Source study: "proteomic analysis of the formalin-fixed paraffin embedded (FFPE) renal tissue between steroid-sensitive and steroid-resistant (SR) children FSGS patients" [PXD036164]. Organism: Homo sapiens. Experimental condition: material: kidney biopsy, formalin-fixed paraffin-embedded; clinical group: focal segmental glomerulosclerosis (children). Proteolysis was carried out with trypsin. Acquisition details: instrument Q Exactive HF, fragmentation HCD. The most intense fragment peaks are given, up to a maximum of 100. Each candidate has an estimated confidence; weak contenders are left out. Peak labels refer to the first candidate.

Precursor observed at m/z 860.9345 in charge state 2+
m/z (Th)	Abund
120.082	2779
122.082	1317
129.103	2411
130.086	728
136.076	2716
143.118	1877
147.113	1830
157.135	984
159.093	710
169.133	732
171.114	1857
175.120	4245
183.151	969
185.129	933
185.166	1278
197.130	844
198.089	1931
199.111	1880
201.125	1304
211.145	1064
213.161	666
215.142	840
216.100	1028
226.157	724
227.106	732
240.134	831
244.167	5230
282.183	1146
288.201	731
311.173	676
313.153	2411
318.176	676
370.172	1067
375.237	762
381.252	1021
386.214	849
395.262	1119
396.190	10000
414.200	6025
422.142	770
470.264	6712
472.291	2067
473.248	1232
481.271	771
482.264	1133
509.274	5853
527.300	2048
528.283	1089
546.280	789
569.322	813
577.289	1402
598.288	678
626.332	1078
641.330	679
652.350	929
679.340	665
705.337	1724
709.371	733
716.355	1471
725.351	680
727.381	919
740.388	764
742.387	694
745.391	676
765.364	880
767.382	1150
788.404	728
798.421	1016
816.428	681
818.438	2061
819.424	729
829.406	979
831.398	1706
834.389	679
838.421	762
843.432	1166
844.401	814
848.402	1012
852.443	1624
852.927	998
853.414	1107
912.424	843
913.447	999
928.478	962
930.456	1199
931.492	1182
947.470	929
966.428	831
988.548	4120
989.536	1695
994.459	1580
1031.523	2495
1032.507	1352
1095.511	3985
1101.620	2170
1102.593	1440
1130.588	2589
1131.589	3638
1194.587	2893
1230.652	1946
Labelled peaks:
147.113 → y1
244.167 → y2
470.264 → y4
831.398 → y7
994.459 → y8
1095.511 → y9
1194.587 → y10
199.111 → b2
313.153 → b3
414.200 → b4
129.103 → y1-H2O
130.086 → y1-NH3
226.157 → y2-H2O
1130.588 → y10-CH4SO
396.190 → b4-H2O
509.274 → b5-H2O
171.114 → a2
136.076 → Imm-Y
1131.589 → y10-CH4SO isotope
Shortlist:
1. [Formyl]-GINTLVTYDM[Oxidation]VPEPK: 0.90
Chemical formula: C76H121N17O26S | Theoretical neutral mass: 1719.8389 Da | Intensity explained: 40% | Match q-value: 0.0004 | Protein's organism: Homo sapiens | Residues whose order the peaks leave open: G1-I2, D9-V11, P12-E13